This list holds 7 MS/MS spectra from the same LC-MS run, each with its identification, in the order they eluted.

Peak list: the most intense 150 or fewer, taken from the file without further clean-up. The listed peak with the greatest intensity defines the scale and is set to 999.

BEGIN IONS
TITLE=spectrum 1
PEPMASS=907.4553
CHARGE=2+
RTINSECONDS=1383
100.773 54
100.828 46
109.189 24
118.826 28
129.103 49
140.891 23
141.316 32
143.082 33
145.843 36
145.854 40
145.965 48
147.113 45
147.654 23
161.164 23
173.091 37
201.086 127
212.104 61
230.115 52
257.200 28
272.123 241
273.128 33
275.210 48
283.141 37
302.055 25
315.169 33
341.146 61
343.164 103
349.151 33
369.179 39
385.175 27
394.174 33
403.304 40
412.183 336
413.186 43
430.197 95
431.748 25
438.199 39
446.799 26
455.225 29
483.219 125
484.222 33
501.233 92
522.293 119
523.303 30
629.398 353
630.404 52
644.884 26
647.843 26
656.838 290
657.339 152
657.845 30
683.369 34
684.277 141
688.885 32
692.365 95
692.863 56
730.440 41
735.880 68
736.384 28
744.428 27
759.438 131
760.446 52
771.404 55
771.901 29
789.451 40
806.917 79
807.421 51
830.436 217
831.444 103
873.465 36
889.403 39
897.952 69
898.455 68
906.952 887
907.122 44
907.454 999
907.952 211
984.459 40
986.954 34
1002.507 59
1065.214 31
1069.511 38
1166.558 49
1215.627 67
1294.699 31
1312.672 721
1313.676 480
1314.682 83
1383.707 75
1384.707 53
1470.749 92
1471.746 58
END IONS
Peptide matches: {"AEAASAPGGVEEDPEKKK with an M+1 precursor": "99%"}
Mods: none
Peaks accounted for:
  147.11 y1
  275.21 y2
  403.30 y3
  629.40 y5
  744.43 y6
  873.47 y7
  1002.51 y8
  1215.63 y11
  1312.67 y12
  656.84 y12^2
  1383.71 y13
  692.37 y13^2
  1470.75 y14
  735.88 y14^2
  771.40 y15^2
  806.92 y16^2
  201.09 b2
  272.12 b3
  343.16 b4
  430.20 b5
  501.23 b6
  129.10 y1-H2O
  257.20 y2-H2O
  647.84 y12-H2O^2
  683.37 y13-H2O^2
  412.18 b5-H2O
  483.22 b6-H2O
  173.09 a2
  315.17 a4
  897.95 prec-H2O^2
  906.95 prec^2
  143.08 AA internal
  212.10 PGG internal
  230.12 AAS internal
  283.14 APGG internal
  273.13 b3 iso1
  413.19 b5-H2O iso1
  484.22 b6-H2O iso1
  630.40 y5 iso1
  657.34 y12^2 iso1
  657.85 y12^2 iso2
  692.86 y13^2 iso1
  736.38 y14^2 iso1
  771.90 y15^2 iso1
  807.42 y16^2 iso1
  898.46 prec-H2O^2 iso1
  907.45 prec^2 iso1
  907.95 prec^2 iso2
  1313.68 y12 iso1
  1314.68 y12 iso2
  1384.71 y13 iso1
  1471.75 y14 iso1

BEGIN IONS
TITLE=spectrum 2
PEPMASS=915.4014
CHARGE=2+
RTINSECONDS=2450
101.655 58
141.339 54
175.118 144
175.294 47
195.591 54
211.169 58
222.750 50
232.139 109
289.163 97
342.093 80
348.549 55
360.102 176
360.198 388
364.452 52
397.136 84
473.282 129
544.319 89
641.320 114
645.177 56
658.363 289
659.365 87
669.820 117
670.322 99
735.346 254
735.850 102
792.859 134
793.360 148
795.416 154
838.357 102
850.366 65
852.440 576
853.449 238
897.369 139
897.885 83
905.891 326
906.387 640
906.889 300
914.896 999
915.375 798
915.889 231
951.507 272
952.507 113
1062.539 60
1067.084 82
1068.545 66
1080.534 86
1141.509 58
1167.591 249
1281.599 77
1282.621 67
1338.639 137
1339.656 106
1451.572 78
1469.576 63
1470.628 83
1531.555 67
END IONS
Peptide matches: {"EDDMGNSEVGHNALGAGR with an M+1 precursor": "99%"}
Mods: none
Peaks accounted for:
  175.12 y1
  232.14 y2
  360.20 y4
  473.28 y5
  544.32 y6
  658.36 y7
  795.42 y8
  852.44 y9
  951.51 y10
  1080.53 y11
  1167.59 y12
  641.32 y13^2
  1338.64 y14
  669.82 y14^2
  735.35 y15^2
  792.86 y16^2
  850.37 y17^2
  360.10 b3
  1469.58 b14
  1062.54 y11-H2O
  342.09 b3-H2O
  645.18 b6-NH3
  1451.57 b14-H2O
  905.89 prec-H2O^2
  906.39 prec-NH3^2
  914.90 prec^2
  659.37 y7 iso1
  670.32 y14^2 iso1
  735.85 y15^2 iso1
  793.36 y16^2 iso1
  853.45 y9 iso1
  906.89 prec-NH3^2 iso1
  952.51 y10 iso1

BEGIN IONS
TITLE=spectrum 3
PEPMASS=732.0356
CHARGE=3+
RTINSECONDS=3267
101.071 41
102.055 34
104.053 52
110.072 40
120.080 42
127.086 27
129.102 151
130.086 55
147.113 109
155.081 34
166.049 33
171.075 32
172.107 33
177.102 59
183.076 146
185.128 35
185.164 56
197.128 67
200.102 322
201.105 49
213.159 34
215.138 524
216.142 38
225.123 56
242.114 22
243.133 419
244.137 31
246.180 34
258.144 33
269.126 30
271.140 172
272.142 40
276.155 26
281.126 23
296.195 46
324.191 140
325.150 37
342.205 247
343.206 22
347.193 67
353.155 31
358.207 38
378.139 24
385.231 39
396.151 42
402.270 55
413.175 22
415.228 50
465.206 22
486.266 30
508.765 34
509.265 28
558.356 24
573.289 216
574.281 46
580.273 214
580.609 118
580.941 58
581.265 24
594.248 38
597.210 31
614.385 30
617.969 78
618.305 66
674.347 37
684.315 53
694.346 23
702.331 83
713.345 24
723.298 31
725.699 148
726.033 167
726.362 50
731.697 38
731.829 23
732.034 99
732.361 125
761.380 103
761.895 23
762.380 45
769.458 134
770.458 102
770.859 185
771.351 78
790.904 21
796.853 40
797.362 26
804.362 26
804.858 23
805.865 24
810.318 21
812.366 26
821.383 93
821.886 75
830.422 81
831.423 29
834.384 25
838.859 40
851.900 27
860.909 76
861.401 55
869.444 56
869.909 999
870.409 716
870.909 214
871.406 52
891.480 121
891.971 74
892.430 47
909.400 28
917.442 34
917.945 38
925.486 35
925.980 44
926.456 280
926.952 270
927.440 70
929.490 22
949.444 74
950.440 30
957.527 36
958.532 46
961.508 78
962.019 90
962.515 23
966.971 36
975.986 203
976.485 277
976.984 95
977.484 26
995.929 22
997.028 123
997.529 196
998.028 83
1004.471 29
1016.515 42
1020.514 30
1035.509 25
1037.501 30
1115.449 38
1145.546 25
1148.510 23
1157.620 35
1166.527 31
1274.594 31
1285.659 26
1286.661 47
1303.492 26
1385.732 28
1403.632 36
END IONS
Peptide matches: {"EIVLPTHEEESVKEPEAEK with an M+1 precursor": "99%"}
Mods: none
Peaks accounted for:
  147.11 y1
  276.16 y2
  347.19 y3
  573.29 y5
  702.33 y6
  830.42 y7
  929.49 y8
  1016.52 y9
  508.77 y9^2
  1274.59 y11
  1403.63 y12
  770.86 y13^2
  821.38 y14^2
  869.91 y15^2
  926.46 y16^2
  617.97 y16^3
  975.99 y17^2
  243.13 b2
  342.21 b3
  129.10 y1-H2O
  130.09 y1-NH3
  258.14 y2-H2O
  684.32 y6-H2O
  812.37 y14-H2O^2
  860.91 y15-H2O^2
  917.44 y16-H2O^2
  966.97 y17-H2O^2
  225.12 b2-H2O
  324.19 b3-H2O
  102.06 a1
  215.14 a2
  725.70 prec-H2O^3
  731.70 prec^3
  185.16 IV-CO internal
  213.16 IV internal
  378.14 HEE-H2O internal
  396.15 HEE internal
  465.21 PTHE internal
  594.25 PTHEE internal
  723.30 PTHEEE internal
  110.07 imm. H
  216.14 a2 iso1
  244.14 b2 iso1
  343.21 b3 iso1
  509.27 y9^2 iso1
  618.31 y16^3 iso1
  726.03 prec-H2O^3 iso1
  726.36 prec-H2O^3 iso2
  732.03 prec^3 iso1
  821.89 y14^2 iso1
  831.42 y7 iso1
  870.41 y15^2 iso1
  870.91 y15^2 iso2
  871.41 y15^2 iso3
  917.95 y16-H2O^2 iso1
  926.95 y16^2 iso1
  976.49 y17^2 iso1
  976.98 y17^2 iso2
  977.48 y17^2 iso3

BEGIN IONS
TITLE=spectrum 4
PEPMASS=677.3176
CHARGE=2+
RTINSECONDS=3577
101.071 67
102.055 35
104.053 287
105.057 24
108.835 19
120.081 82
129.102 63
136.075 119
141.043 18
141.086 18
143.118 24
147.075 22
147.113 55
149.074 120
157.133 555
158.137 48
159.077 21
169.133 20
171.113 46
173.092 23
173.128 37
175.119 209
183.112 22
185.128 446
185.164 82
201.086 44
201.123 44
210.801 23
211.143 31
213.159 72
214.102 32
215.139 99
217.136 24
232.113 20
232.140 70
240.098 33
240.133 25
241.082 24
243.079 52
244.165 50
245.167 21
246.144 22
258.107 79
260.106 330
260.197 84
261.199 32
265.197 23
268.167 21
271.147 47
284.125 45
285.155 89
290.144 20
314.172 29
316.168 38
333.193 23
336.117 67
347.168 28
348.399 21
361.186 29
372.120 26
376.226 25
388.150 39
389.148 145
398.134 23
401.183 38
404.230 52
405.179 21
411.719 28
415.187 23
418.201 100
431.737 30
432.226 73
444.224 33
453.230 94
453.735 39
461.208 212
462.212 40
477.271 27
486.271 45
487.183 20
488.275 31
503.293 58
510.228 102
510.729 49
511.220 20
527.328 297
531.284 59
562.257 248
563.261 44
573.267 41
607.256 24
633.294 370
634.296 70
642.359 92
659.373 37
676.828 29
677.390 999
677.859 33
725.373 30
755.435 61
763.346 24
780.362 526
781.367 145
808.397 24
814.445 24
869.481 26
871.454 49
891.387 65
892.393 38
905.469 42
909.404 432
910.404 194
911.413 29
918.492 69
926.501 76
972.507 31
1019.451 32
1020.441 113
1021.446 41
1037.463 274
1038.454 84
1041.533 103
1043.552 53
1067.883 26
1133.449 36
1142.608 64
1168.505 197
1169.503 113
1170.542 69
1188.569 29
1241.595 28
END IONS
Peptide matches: {"AIMQEFATGGGDR with an M+1 precursor": "99%"}
Mods: none
Peaks accounted for:
  175.12 y1
  290.14 y2
  347.17 y3
  461.21 y5
  562.26 y6
  633.29 y7
  780.36 y8
  909.40 y9
  1037.46 y10
  1168.51 y11
  185.13 b2
  316.17 b3
  444.22 b4
  573.27 b5
  891.39 y9-H2O
  1019.45 y10-H2O
  1020.44 y10-NH3
  510.23 y10-H2O^2
  157.13 a2
  159.08 TG internal
  173.09 AT internal
  232.11 MQ-CO internal
  240.10 QE-H2O internal
  258.11 QE internal
  260.11 MQ internal
  389.15 MQE internal
  101.07 imm. Q
  102.06 imm. E
  104.05 imm. M
  120.08 imm. F
  105.06 imm. M iso1
  158.14 a2 iso1
  462.21 y5 iso1
  510.73 y10-H2O^2 iso1
  563.26 y6 iso1
  634.30 y7 iso1
  781.37 y8 iso1
  892.39 y9-H2O iso1
  910.40 y9 iso1
  911.41 y9 iso2
  1021.45 y10-NH3 iso1
  1169.50 y11 iso1

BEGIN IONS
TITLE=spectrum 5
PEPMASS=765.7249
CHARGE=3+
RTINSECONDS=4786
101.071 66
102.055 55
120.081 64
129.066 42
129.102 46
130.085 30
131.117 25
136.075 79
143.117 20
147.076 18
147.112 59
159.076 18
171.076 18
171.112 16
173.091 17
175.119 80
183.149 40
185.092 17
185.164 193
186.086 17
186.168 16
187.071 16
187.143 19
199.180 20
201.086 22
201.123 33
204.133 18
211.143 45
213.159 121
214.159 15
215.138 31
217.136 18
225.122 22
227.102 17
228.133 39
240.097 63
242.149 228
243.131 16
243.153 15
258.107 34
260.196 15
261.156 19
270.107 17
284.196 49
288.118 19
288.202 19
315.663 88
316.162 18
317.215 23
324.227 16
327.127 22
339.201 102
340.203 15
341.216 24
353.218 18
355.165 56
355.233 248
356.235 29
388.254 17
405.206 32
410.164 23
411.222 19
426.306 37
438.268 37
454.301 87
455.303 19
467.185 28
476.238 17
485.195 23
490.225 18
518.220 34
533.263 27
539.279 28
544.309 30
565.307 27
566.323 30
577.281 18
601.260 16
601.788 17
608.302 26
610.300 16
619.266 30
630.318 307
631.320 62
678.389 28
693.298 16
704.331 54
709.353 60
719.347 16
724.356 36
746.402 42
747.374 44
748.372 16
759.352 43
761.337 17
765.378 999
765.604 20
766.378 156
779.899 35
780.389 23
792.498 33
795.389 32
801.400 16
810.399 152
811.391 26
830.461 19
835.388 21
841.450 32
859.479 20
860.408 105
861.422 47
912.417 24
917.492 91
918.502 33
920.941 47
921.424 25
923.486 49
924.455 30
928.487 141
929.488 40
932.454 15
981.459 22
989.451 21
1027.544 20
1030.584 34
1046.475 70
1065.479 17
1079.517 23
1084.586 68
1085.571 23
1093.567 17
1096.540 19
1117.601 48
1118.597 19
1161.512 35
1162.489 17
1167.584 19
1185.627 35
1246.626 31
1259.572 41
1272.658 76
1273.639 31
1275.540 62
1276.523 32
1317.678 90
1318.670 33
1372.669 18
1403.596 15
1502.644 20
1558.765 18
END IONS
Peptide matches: {"IQLVPLQVQNDGETEPGATER with an M+1 precursor": "95%"}
Mods: none
Peaks accounted for:
  175.12 y1
  405.21 y3
  533.26 y5
  630.32 y6
  315.66 y6^2
  759.35 y7
  860.41 y8
  989.45 y9
  1046.48 y10
  1161.51 y11
  1275.54 y12
  1403.60 y13
  920.94 y17^2
  242.15 b2
  355.23 b3
  454.30 b4
  792.50 b7
  693.30 y13-H2O^2
  912.42 y17-NH3^2
  225.12 b2-NH3
  426.31 a4
  270.11 GET-H2O internal
  288.12 GET internal
  339.20 PLQ internal
  341.22 QLV internal
  438.27 QLVP internal
  101.07 imm. Q
  102.06 imm. E
  243.15 b2 iso1
  316.16 y6^2 iso1
  340.20 PLQ internal iso1
  356.24 b3 iso1
  455.30 b4 iso1
  631.32 y6 iso1

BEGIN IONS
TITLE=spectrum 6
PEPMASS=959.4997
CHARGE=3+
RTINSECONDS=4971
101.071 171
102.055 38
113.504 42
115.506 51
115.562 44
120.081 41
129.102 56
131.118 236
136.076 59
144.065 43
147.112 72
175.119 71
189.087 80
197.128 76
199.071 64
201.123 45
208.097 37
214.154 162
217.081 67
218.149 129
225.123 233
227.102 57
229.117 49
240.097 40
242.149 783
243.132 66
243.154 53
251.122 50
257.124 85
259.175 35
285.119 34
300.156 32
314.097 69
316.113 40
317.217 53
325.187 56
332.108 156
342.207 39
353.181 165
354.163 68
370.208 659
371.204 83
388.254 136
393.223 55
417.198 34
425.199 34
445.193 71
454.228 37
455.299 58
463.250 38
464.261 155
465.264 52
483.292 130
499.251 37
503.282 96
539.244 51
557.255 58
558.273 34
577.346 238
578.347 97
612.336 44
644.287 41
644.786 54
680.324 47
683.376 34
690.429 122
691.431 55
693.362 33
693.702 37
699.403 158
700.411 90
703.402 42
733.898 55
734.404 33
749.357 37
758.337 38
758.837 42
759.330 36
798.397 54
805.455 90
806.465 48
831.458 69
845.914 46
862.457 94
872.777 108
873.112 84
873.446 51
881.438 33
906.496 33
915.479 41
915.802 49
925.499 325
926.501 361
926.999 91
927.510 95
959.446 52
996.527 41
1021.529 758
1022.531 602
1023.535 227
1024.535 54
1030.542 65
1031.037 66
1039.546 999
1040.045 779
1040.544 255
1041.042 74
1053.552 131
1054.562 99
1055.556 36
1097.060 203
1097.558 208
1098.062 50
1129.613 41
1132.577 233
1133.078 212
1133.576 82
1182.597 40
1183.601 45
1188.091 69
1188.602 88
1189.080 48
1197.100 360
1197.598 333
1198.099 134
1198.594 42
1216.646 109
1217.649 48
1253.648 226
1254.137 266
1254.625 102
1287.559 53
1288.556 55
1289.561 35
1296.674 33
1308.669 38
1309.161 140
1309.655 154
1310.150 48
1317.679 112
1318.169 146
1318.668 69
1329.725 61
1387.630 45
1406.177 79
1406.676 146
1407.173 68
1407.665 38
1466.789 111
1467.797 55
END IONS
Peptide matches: {"LQQIEADPEGAGTVHLSNAIQTVDAVAK with an M+1 precursor": "99%"}
Mods: none
Peaks accounted for:
  147.11 y1
  218.15 y2
  317.22 y3
  388.25 y4
  503.28 y5
  703.40 y7
  831.46 y8
  1129.61 y11
  1216.65 y12
  1329.73 y13
  1466.79 y14
  733.90 y14^2
  862.46 y17^2
  926.50 y19^2
  1039.55 y21^2
  1097.06 y22^2
  1132.58 y23^2
  1197.10 y24^2
  1253.65 y25^2
  1317.68 y26^2
  242.15 b2
  370.21 b3
  483.29 b4
  612.34 b5
  683.38 b6
  798.40 b7
  129.10 y1-H2O
  201.12 y2-NH3
  464.26 y9-NH3^2
  1030.54 y21-H2O^2
  1188.09 y24-H2O^2
  1308.67 y26-H2O^2
  1309.16 y26-NH3^2
  225.12 b2-NH3
  353.18 b3-NH3
  214.15 a2
  455.30 a4
  227.10 PE internal
  243.13 IE internal
  257.12 QQ internal
  316.11 EAD internal
  499.25 QQIE internal
  101.07 imm. Q
  102.06 imm. E
  243.15 b2 iso1
  734.40 y14^2 iso1
  927.00 y19^2 iso1
  1031.04 y21-H2O^2 iso1
  1040.05 y21^2 iso1
  1040.54 y21^2 iso2
  1041.04 y21^2 iso3
  1097.56 y22^2 iso1
  1098.06 y22^2 iso2
  1133.08 y23^2 iso1
  1133.58 y23^2 iso2
  1188.60 y24-H2O^2 iso1
  1197.60 y24^2 iso1
  1198.10 y24^2 iso2
  1198.59 y24^2 iso3
  1217.65 y12 iso1
  1309.66 y26-NH3^2 iso1
  1310.15 y26-NH3^2 iso2
  1467.80 y14 iso1

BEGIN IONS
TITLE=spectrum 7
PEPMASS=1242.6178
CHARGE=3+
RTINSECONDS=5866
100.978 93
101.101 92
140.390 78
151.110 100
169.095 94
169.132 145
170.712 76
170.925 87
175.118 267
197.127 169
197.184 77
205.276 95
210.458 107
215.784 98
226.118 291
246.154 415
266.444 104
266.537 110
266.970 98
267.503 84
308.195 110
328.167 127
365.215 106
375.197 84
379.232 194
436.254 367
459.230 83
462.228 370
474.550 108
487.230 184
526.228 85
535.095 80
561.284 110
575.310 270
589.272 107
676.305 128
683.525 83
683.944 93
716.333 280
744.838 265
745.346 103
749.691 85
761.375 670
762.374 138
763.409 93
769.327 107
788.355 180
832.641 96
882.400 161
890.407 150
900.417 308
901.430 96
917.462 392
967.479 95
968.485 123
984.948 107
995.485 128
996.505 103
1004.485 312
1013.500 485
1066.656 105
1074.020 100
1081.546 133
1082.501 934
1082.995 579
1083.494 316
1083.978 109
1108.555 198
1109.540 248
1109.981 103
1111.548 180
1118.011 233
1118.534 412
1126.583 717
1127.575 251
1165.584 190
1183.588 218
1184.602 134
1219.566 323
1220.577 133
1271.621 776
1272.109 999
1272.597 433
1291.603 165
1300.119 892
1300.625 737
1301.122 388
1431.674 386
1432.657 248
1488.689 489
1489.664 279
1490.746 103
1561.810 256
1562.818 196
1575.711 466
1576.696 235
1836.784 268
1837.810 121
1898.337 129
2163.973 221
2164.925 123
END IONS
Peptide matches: {"GGPQFGADGLLIGPPLAPVMGGFSGPDTNSGVGELSEAR with an M+1 precursor": "99%"}
Mods: none
Peaks accounted for:
  175.12 y1
  246.15 y2
  375.20 y3
  462.23 y4
  575.31 y5
  761.38 y7
  917.46 y9
  459.23 y9^2
  1004.49 y10
  1118.53 y11
  1219.57 y12
  1431.67 y14
  716.33 y14^2
  1488.69 y15
  744.84 y15^2
  1575.71 y16
  788.36 y16^2
  890.41 y18^2
  2163.97 y22
  1082.50 y22^2
  1118.01 y23^2
  1271.62 y26^2
  1300.12 y27^2
  487.23 b5
  900.42 b10
  1013.50 b11
  1126.58 b12
  1183.59 b13
  1561.81 b17
  1291.60 y27-NH3^2
  526.23 b6-H2O
  769.33 b9-H2O
  882.40 b10-H2O
  995.49 b11-H2O
  1108.56 b12-H2O
  1109.54 b12-NH3
  1165.58 b13-H2O
  169.10 AP internal
  169.13 PV-CO internal
  197.13 PV internal
  226.12 PQ internal
  308.20 PPL internal
  328.17 PVM internal
  365.22 IGPP internal
  379.23 PPLA internal
  589.27 PVMGGF internal
  745.35 y15^2 iso1
  762.37 y7 iso1
  1083.00 y22^2 iso1
  1083.49 y22^2 iso2
  1220.58 y12 iso1
  1300.63 y27^2 iso1
  1301.12 y27^2 iso2
  1562.82 b17 iso1

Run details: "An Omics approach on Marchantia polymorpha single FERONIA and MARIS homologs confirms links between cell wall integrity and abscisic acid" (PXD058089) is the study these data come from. The biological source of the sample is Marchantia polymorpha. The sample: run type: fraction series; material: thallus with rhizoids; pooled conditions: Tak-1, Tak-2, Mpfer-1, Mpmri-1; extract: strong cation exchange fractionation; fraction: SCX fraction 6. The proteins underwent trypsin digestion. Instrument used: Q Exactive Plus. Fragmentation used: HCD.